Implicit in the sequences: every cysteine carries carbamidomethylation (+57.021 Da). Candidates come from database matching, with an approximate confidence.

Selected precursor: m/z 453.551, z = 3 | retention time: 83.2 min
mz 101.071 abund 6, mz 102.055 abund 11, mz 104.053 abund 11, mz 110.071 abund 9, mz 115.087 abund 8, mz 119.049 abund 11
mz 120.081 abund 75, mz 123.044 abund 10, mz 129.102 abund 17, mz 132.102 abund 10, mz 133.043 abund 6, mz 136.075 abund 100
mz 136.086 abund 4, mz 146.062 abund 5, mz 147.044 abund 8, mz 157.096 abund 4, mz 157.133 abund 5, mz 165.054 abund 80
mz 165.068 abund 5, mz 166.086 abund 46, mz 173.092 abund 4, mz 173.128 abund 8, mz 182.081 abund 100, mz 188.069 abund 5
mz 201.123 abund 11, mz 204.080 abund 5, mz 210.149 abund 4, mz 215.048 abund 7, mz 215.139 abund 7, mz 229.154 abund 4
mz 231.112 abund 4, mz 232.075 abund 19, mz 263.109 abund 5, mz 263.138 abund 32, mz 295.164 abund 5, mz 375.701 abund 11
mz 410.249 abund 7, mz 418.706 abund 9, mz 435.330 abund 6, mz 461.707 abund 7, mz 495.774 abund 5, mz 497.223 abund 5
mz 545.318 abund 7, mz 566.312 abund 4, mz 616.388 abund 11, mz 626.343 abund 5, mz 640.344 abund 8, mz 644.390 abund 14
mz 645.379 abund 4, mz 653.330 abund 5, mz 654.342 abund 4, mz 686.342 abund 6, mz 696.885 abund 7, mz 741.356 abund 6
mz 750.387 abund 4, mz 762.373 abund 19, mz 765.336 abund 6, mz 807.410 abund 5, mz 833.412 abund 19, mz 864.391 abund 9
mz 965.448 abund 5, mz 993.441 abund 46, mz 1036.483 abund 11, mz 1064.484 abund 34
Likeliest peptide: ACFERTVEALY
Confidence in the match: 0.99
Modifications: only the fixed ones; Elemental formula: C60H91N15O19S; Species: Homo sapiens; Measured neutral mass: 1357.631 Da
Ions assigned:
mz 101.071 abund 6 <unassigned>, mz 102.055 abund 11 <E immonium>, mz 104.053 abund 11 <unassigned>, mz 110.071 abund 9 <unassigned>, mz 115.087 abund 8 <unassigned>, mz 119.049 abund 11 <unassigned>
mz 120.081 abund 75 <F immonium>, mz 123.044 abund 10 <unassigned>, mz 129.102 abund 17 <unassigned>, mz 132.102 abund 10 <unassigned>, mz 133.043 abund 6 <C(cam) immonium>, mz 136.075 abund 100 <Y immonium>
mz 136.086 abund 4 <unassigned>, mz 146.062 abund 5 <unassigned>, mz 147.044 abund 8 <unassigned>, mz 157.096 abund 4 <unassigned>, mz 157.133 abund 5 <unassigned>, mz 165.054 abund 80 <unassigned>
mz 165.068 abund 5 <unassigned>, mz 166.086 abund 46 <unassigned>, mz 173.092 abund 4 <unassigned>, mz 173.128 abund 8 <internal TV-CO>, mz 182.081 abund 100 <y1>, mz 188.069 abund 5 <unassigned>
mz 201.123 abund 11 <internal TV>, mz 204.080 abund 5 <a2>, mz 210.149 abund 4 <unassigned>, mz 215.048 abund 7 <unassigned>, mz 215.139 abund 7 <unassigned>, mz 229.154 abund 4 <unassigned>
mz 231.112 abund 4 <unassigned>, mz 232.075 abund 19 <b2>, mz 263.109 abund 5 <unassigned>, mz 263.138 abund 32 <unassigned>, mz 295.164 abund 5 <y2>, mz 375.701 abund 11 <unassigned>
mz 410.249 abund 7 <unassigned>, mz 418.706 abund 9 <unassigned>, mz 435.330 abund 6 <unassigned>, mz 461.707 abund 7 <unassigned>, mz 495.774 abund 5 <unassigned>, mz 497.223 abund 5 <b8²⁺>
mz 545.318 abund 7 <unassigned>, mz 566.312 abund 4 <unassigned>, mz 616.388 abund 11 <unassigned>, mz 626.343 abund 5 <unassigned>, mz 640.344 abund 8 <unassigned>, mz 644.390 abund 14 <unassigned>
mz 645.379 abund 4 <unassigned>, mz 653.330 abund 5 <unassigned>, mz 654.342 abund 4 <unassigned>, mz 686.342 abund 6 <unassigned>, mz 696.885 abund 7 <unassigned>, mz 741.356 abund 6 <unassigned>
mz 750.387 abund 4 <unassigned>, mz 762.373 abund 19 <unassigned>, mz 765.336 abund 6 <b6>, mz 807.410 abund 5 <unassigned>, mz 833.412 abund 19 <unassigned>, mz 864.391 abund 9 <b7>
mz 965.448 abund 5 <a8>, mz 993.441 abund 46 <b8>, mz 1036.483 abund 11 <a9>, mz 1064.484 abund 34 <b9>

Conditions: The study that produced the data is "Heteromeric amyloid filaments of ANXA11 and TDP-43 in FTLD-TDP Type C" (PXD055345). The sample was sourced from Homo sapiens. The sample: material: prefrontal cortex, sarkosyl-insoluble filament extract; clinical group: FTLD-TDP type C; extract: sarkosyl-insoluble, chymotrypsin digest; fraction: 2. The protein sample was treated with chymotrypsin for digestion. MS/MS on Q Exactive Plus, fragmentation by HCD.